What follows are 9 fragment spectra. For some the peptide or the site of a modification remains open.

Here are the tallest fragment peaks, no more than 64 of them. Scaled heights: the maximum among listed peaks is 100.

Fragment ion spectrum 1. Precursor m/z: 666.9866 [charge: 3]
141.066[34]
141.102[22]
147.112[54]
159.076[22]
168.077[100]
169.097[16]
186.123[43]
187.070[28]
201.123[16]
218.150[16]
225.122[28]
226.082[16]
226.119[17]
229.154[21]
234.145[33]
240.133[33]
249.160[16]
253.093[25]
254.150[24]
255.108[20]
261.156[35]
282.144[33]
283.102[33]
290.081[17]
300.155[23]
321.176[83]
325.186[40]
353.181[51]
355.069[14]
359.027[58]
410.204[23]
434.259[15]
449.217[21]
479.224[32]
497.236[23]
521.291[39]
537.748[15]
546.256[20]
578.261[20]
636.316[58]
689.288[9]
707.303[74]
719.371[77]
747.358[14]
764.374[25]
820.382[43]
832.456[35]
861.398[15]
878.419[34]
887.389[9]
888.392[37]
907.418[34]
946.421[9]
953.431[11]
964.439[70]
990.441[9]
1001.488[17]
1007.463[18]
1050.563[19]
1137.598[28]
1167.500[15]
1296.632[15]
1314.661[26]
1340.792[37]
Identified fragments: none
Interpretation: unassigned

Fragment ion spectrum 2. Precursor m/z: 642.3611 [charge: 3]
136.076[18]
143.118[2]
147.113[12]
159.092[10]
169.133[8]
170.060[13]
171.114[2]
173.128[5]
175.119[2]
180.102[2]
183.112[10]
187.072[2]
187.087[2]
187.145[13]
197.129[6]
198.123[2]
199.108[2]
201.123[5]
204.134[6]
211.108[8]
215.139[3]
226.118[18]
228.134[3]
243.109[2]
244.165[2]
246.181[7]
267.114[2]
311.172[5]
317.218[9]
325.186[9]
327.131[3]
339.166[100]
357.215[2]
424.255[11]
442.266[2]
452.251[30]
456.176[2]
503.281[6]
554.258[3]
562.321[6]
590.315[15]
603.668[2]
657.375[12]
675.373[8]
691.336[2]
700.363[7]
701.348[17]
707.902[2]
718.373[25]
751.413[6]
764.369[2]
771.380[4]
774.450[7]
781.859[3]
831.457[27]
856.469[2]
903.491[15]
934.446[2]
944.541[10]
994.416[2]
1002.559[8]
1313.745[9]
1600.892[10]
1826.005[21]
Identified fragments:
* 147.113 = y1
* 169.133 = a2
* 197.129 = b2
* 204.134 = y2
* 317.218 = y3
* 325.186 = b3
* 424.255 = b4
* 452.251 = y8^2
* 657.375 = y12^2
* 675.373 = y6
* 707.902 = y13^2
* 751.413 = y14^2
* 774.450 = y7
* 856.469 = y16-NH3^2
* 903.491 = y8
* 1002.559 = y9
* 1313.745 = y12
* 1600.892 = y15
* 1826.005 = y17
Interpretation: VPQVSTPTLVEVSRS(+27.99)LGK (45%); or VPQVSTPTLVEVS(+27.99)RSLGK (45%)
Same sequence; the site is what is uncertain.

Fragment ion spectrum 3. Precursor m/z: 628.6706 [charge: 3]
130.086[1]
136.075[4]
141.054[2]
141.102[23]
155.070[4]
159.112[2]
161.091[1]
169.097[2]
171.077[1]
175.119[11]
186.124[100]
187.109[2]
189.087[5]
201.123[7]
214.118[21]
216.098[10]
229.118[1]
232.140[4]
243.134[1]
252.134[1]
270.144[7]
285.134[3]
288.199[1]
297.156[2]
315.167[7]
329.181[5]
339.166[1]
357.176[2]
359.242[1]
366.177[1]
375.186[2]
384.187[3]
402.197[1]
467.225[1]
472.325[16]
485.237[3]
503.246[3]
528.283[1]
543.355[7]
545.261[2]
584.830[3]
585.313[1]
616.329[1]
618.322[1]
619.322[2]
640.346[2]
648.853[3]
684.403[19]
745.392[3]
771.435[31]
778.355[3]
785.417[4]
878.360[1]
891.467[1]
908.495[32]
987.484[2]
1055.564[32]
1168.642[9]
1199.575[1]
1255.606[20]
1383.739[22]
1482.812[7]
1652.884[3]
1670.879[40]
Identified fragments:
* 159.112 = SV-CO internal
* 161.091 = TS-CO internal
* 169.097 = SV-H2O internal
* 171.077 = TS-H2O internal
* 175.119 = y1
* 186.124 = a2
* 187.109 = SV internal
* 189.087 = TS internal
* 201.123 = VT internal
* 214.118 = b2
* 216.098 = SQ internal
* 229.118 = DL internal
* 285.134 = FH internal
* 288.199 = y2
* 297.156 = b3-H2O
* 315.167 = b3
* 329.181 = SQI internal
* 359.242 = y3
* 375.186 = TSVS internal
* 384.187 = b4-H2O
* 402.197 = b4
* 472.325 = y4
* 528.283 = y9^2
* 584.830 = y10^2
* 640.346 = y11-NH3^2
* 648.853 = y11^2
* 684.403 = y6
* 771.435 = y7
* 785.417 = y14^2
* 891.467 = y8-NH3
* 908.495 = y8
* 1055.564 = y9
* 1168.642 = y10
* 1383.739 = y12
* 1482.812 = y13
* 1652.884 = y15-H2O
* 1670.879 = y15
Interpretation: (+57.02)-GVTSVSQIFHSPDLAIR (70%)

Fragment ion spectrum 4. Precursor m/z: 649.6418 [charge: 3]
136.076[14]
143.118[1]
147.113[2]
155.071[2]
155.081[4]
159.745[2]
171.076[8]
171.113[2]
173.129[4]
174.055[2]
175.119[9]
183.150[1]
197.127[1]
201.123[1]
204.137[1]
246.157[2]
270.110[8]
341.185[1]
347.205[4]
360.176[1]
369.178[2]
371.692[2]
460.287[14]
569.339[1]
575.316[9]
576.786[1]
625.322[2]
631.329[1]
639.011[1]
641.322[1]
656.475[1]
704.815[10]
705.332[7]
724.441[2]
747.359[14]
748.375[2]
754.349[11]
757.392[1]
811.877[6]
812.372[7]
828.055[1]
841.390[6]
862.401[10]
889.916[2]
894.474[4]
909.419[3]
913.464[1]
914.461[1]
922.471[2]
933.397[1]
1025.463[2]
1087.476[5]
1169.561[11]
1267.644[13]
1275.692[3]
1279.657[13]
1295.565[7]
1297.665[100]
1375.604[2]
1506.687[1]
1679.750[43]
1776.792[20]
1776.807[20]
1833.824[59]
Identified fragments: none
Interpretation: not identified

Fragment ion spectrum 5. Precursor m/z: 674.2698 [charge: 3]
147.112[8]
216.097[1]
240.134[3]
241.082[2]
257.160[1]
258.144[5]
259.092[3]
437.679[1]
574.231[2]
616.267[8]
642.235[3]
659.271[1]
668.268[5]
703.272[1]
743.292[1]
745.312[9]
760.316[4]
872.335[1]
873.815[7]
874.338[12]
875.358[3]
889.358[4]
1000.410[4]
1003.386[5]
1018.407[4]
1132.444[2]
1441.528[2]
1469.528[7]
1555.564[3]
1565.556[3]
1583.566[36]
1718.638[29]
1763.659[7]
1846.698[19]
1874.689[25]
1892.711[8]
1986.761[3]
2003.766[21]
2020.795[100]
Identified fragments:
* 147.112 = y1
* 216.097 = b2
* 241.082 = EE-H2O internal
* 257.160 = y2-H2O
* 258.144 = y2-NH3
* 259.092 = EE internal
* 437.679 = b7^2
* 574.231 = y9^2
* 616.267 = b5
* 642.235 = b10^2
* 668.268 = p-H2O^3
* 703.272 = y11^2
* 745.312 = b6
* 872.335 = y7-NH3
* 873.815 = b14^2
* 874.338 = b7
* 889.358 = y7
* 1000.410 = y8-H2O
* 1003.386 = b8
* 1018.407 = y8
* 1132.444 = b9
* 1441.528 = a12
* 1469.528 = b12
* 1555.564 = a13
* 1565.556 = b13-H2O
* 1583.566 = b13
* 1846.698 = a15
* 1874.689 = b15
* 2020.795 = p
Interpretation: SQREDEEEEEGENYQK and a sodium ion in place of a proton (+21.982 Da), position not fixed by the fragments (90%)

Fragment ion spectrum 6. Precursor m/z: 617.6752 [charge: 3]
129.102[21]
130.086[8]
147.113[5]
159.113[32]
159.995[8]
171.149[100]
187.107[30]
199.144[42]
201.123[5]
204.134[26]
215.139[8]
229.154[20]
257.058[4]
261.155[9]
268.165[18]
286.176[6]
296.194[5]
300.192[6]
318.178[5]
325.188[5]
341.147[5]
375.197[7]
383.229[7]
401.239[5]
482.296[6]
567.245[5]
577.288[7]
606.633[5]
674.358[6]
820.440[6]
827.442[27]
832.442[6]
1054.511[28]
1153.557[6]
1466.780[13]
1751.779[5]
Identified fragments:
* 129.102 = y1-H2O
* 130.086 = y1-NH3
* 147.113 = y1
* 171.149 = a2
* 187.107 = y2-NH3
* 199.144 = b2
* 201.123 = TV internal
* 204.134 = y2
* 215.139 = LT internal
* 268.165 = b3-H2O
* 286.176 = b3
* 300.192 = SVL internal
* 318.178 = y3
* 401.239 = SVLT internal
* 577.288 = y9^2
* 1054.511 = y8
* 1466.780 = y12
Interpretation: VVSVLTVVH(+57.02)QDWLNGK (35%); or VVSVLTVVHQD(+57.02)WLNGK (10%)
Same sequence; the site is what is uncertain.

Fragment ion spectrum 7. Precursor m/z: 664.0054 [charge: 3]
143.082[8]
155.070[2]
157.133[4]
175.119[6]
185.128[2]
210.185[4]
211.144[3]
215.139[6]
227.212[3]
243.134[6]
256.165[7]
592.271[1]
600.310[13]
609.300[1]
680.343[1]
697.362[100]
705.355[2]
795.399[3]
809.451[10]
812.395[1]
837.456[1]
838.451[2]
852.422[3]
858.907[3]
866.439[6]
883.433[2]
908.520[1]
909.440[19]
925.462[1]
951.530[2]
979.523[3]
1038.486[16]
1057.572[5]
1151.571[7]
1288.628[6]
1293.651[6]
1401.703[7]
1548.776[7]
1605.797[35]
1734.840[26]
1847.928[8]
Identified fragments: none
Interpretation: none found

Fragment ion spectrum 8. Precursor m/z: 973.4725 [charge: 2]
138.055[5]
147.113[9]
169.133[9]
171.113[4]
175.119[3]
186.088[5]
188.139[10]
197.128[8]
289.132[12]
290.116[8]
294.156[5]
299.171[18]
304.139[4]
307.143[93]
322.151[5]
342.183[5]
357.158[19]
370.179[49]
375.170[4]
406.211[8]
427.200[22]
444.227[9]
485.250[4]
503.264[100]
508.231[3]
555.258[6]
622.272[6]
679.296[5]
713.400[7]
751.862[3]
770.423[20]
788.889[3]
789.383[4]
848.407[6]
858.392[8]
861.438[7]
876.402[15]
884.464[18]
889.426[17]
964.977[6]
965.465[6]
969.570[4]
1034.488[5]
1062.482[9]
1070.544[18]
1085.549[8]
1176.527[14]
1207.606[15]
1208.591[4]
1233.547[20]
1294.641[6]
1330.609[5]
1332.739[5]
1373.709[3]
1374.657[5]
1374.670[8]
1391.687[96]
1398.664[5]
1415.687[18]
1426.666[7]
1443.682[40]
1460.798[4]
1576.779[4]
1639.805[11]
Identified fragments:
* 147.113 = y1
* 169.133 = PV-CO internal
* 171.113 = LG internal
* 186.088 = GQ internal
* 197.128 = PV internal
* 289.132 = y2-H2O
* 290.116 = y2-NH3
* 299.171 = LGQ internal
* 304.139 = PSH-H2O internal
* 307.143 = y2
* 322.151 = PSH internal
* 342.183 = a3
* 357.158 = PVC(+57.02) internal
* 370.179 = b3
* 406.211 = y3
* 427.200 = b4
* 485.250 = y4-H2O
* 503.264 = y4
* 508.231 = PSHW internal
* 555.258 = b5
* 622.272 = PSHWN internal
* 679.296 = PSHWNG internal
* 713.400 = y6
* 751.862 = y13-NH3^2
* 770.423 = y7
* 788.889 = y14^2
* 848.407 = a8
* 858.392 = b8-H2O
* 876.402 = b8
* 884.464 = y8
* 1034.488 = a9
* 1062.482 = b9
* 1070.544 = y9
* 1176.527 = b10
* 1207.606 = y10
* 1233.547 = b11
* 1294.641 = y11
* 1330.609 = b12
* 1374.657 = y12-NH3
* 1391.687 = y12
* 1415.687 = a13
* 1426.666 = b13-NH3
* 1443.682 = b13
* 1576.779 = y14
* 1639.805 = b15
Interpretation: C(+39.99)ILGQPSHWNGPLPVC(+57.02)K (70%)

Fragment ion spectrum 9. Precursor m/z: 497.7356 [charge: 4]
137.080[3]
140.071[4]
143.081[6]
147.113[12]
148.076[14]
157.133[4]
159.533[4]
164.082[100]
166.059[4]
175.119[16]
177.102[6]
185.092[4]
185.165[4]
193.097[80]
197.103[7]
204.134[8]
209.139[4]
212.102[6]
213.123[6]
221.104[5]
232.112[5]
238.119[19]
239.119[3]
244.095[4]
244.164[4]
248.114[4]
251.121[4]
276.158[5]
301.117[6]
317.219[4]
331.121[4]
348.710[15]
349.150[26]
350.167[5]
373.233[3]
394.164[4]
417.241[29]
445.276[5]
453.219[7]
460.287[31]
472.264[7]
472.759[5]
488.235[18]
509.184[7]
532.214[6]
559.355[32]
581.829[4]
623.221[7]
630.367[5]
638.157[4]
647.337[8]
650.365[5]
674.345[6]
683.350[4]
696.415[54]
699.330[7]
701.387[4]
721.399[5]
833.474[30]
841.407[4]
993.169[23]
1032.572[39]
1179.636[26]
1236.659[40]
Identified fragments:
* 175.119 = y1
* 193.097 = a1
* 348.710 = y6^2
* 349.150 = b2
* 417.241 = y7^2
* 460.287 = y4
* 472.264 = y8-H2O^2
* 472.759 = y8-NH3^2
* 509.184 = b3
* 559.355 = y5
* 623.221 = b4
* 674.345 = y12-H2O^2
* 683.350 = y12^2
* 696.415 = y6
* 833.474 = y7
* 1032.572 = y9
* 1179.636 = y10
* 1236.659 = y11
Interpretation: (+57.02)-YQC(+57.02)NEGFAQHHVATIR (70%)

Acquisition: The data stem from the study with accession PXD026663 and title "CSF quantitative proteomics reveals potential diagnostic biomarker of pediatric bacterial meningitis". The sample material stems from Homo sapiens. Label-free proteomics of cerebrospinal fluid from children with bacterial meningitis, viral meningitis and non-infected hospital controls. The aim is to find proteins that distinguish bacterial meningitis from the other groups as diagnostic biomarkers. Digest: trypsin. Run on Q Exactive. Fragments with a clear isotope pattern were recalculated as singly charged ions.